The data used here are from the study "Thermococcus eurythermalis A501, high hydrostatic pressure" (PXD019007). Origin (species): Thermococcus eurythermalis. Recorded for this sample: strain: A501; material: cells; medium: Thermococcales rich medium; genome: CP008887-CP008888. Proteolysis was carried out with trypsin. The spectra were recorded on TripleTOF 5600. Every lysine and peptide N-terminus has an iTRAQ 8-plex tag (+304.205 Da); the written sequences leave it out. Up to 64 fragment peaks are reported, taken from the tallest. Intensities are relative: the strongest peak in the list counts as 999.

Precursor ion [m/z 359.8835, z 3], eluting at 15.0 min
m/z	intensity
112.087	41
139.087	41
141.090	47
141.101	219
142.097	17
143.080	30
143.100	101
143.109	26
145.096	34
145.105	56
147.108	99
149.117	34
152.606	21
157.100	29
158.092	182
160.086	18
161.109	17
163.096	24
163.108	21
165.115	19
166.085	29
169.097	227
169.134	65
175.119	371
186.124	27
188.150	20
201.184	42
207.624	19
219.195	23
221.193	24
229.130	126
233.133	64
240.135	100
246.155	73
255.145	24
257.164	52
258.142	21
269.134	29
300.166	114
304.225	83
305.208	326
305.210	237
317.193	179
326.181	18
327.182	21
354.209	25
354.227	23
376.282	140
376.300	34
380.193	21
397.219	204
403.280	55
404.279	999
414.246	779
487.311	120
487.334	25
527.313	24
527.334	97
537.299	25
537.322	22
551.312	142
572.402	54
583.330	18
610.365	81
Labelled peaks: imm R-17 = 112.087, internal PA-28 = 141.101, internal AA = 143.080, y1-17 = 158.092, internal PA = 169.097, y1 = 175.119, y4(2+) = 207.624, y2-17 = 229.130, internal PAA = 240.135, y2 = 246.155, y3-17 = 300.166, whole tag = 305.210, y3 = 317.193, parent-17(3+) = 354.209, a1 = 376.282, y4-17 = 397.219, b1 = 404.279, y4 = 414.246, y5 = 527.334, b2 = 551.312, y6-64 = 610.365
Assignment: VM(ox)IPAAR
Assignment confidence: almost certain, 99%
Competing matches: -
PTMs: oxidation on M2
Formula: C40[13C]7H84N13[15N]O12S
Matched intensity: 70%
Bonds covered: 6 of 6
Source protein: Monovalent cation/H+ antiporter subunit D (TEU_01985, A0A097QRU6)
Neutral mass: 1076.629 Da